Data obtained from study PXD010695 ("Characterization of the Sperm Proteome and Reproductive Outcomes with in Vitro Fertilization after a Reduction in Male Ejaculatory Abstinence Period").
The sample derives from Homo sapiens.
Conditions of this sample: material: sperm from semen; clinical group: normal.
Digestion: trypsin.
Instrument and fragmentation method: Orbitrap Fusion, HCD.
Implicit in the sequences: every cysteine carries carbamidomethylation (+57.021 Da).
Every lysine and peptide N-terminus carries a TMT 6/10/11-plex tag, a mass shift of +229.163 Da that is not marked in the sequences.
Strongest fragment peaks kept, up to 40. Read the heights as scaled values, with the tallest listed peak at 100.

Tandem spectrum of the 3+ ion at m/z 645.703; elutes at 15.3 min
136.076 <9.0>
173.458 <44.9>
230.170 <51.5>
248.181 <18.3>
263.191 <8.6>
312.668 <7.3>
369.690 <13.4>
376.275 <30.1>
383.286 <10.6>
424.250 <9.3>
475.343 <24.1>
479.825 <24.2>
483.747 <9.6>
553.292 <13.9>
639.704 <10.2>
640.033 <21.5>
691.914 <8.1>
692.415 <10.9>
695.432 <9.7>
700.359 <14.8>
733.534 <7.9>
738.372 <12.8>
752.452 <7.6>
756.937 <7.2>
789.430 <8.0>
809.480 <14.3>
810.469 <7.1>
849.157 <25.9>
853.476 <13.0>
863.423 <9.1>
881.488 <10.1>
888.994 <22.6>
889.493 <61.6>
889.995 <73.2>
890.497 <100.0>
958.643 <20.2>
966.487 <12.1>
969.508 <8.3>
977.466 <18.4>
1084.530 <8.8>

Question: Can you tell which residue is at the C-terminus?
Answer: K, lysine.

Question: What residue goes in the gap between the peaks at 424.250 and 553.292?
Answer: The gap amounts to 129.042; the matching residue is glutamate (E) at residue mass 129.043.

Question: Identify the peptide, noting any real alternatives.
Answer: GHEFYNPQKK (prob. 0.90)

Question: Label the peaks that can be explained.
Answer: imm(Y) 136.076; whole tag 230.170; y1 376.275; b2 424.250; y4^2+ 479.825; b3 553.292; p-H2O^3+ 639.704; p-NH3^3+ 640.033; y7^2+ 691.914; y7^2+ isotope 692.415; b4 700.359; y2 733.534; b5 863.423; y4 958.643; b6 977.466

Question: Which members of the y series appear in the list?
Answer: y1, y2, y4 and y7.

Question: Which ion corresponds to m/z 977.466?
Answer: The ion observed at m/z 977.466 is b6. It represents the first 6 residues (GHEFYN), charge 1+.